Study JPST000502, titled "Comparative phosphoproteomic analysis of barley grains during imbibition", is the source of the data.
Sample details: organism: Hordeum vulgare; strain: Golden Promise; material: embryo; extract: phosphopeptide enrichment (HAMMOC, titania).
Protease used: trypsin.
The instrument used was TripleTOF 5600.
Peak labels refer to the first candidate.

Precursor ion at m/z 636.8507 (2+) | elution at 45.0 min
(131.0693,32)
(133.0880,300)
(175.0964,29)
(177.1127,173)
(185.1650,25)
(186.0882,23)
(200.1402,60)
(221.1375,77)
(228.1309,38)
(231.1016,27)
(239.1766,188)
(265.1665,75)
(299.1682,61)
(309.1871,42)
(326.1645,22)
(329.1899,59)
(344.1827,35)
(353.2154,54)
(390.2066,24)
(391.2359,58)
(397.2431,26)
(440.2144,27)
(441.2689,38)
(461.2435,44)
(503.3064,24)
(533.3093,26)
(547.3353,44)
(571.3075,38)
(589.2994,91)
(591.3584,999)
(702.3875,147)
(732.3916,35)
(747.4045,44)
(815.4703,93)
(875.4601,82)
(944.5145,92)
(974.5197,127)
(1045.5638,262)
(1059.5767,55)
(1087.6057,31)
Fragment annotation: 390.21 [y4] | 461.24 [y5 +A] | 589.30 [y6 +Q] | 702.39 [y7 +I] | 815.47 [y8 +I] | 944.51 [y9 +E] | 1045.56 [y10 +T] | 228.13 [b2 +NI] | 571.31 [b5 +TEI] | 440.21 [b4-18] | 200.14 [a2] | 344.18 [int. ITE]
Candidate: NITEIIQASGAR
Estimated confidence: 99%
PTMs: none
Theoretical neutral mass: 1271.6834 Da
Matched intensity: 26%
Backbone bonds with an ion: 7 of 11
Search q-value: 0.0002
Order taken from the database: N1-I2, S9-R12
Another precursor seems to contribute: NAIVQVDAAPFK [z=2] - 186.09 [b2] | 299.17 [b3] | 533.31 [y5] | 747.40 [y7] | 875.46 [y8] | 1087.61 [y10]